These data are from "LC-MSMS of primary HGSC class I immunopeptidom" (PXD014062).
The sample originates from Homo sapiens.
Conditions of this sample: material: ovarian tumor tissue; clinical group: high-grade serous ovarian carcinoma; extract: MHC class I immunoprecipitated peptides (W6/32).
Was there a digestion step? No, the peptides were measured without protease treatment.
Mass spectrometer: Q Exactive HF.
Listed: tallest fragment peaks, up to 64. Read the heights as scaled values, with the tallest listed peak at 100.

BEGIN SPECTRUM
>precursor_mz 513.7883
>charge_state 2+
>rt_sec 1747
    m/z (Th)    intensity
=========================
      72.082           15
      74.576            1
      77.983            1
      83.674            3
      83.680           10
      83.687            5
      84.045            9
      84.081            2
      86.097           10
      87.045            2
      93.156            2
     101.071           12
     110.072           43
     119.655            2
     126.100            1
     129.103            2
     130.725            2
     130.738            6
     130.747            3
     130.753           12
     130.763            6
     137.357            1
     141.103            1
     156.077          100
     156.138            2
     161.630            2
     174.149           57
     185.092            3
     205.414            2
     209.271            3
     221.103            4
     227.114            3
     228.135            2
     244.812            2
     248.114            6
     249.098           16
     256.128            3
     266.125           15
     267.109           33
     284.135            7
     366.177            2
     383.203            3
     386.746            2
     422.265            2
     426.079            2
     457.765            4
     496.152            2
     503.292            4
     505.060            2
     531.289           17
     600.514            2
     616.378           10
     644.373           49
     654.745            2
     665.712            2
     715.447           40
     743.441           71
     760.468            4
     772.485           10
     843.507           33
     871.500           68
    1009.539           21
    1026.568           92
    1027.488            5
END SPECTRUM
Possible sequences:
* SRSSILVQH [0.99]
Modified residues: none
Monoisotopic mass: 1025.5618 Da
Mass error: +0.2 ppm
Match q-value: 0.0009
Taxon: Homo sapiens
Neutral mass: 1025.562 Da
Marked peaks: 72.082 imm V; 84.045 imm Q-NH3; 86.097 imm L/I; 101.071 imm Q; 110.072 imm H; 156.077 y1; 227.114 b2-NH3; 228.135 internal-VQ; 266.125 y2-H2O; 267.109 y2-NH3; 284.135 y2; 366.177 y3-NH3; 383.203 y3; 503.292 a5; 531.289 b5; 616.378 a6; 644.373 b6; 715.447 a7; 743.441 b7; 843.507 a8; 871.500 b8; 1026.568 parent